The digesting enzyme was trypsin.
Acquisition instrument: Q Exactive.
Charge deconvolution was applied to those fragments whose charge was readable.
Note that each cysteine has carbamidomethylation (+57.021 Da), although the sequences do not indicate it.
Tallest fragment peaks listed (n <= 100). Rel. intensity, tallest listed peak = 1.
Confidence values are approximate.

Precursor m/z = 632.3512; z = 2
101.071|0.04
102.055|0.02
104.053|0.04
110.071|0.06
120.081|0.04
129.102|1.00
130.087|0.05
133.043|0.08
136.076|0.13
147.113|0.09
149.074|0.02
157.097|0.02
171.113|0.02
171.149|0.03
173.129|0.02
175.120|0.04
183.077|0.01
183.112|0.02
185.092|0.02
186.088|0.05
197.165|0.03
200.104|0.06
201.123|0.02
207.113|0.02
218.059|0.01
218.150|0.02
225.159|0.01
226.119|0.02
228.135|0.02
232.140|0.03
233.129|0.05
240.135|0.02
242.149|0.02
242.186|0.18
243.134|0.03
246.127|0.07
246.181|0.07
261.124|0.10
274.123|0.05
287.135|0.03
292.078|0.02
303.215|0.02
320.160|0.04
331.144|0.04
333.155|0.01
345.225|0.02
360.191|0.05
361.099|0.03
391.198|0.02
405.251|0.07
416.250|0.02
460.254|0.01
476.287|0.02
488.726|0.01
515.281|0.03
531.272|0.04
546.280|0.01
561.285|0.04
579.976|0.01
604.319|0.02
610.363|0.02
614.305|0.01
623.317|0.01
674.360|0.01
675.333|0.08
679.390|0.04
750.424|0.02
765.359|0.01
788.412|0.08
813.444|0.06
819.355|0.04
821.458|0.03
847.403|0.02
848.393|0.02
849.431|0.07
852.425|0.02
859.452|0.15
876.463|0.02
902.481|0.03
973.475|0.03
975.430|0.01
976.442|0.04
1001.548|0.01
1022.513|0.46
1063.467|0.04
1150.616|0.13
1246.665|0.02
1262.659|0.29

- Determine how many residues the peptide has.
  Residues: 11.

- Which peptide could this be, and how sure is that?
  - LKYALNGEEVK (confident)

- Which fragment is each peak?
  102.055 = imm(E), 129.102 = y1-H2O, 130.087 = y1-NH3, 136.076 = imm(Y), 147.113 = y1, 225.159 = b2-NH3, 242.186 = b2, 246.181 = y2, 405.251 = b3, 476.287 = b4, 561.285 = y5, 675.333 = y6, 788.412 = y7, 859.452 = y8, 1022.513 = y9, 1150.616 = y10

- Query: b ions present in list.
  b2, b3 and b4.

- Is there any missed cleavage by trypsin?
  n = 1; after K2.

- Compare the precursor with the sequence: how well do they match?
  The expected m/z is 632.3508, making the error +0.6 ppm.

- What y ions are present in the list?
  y1, y2, y5, y6, y7, y8, y9 and y10.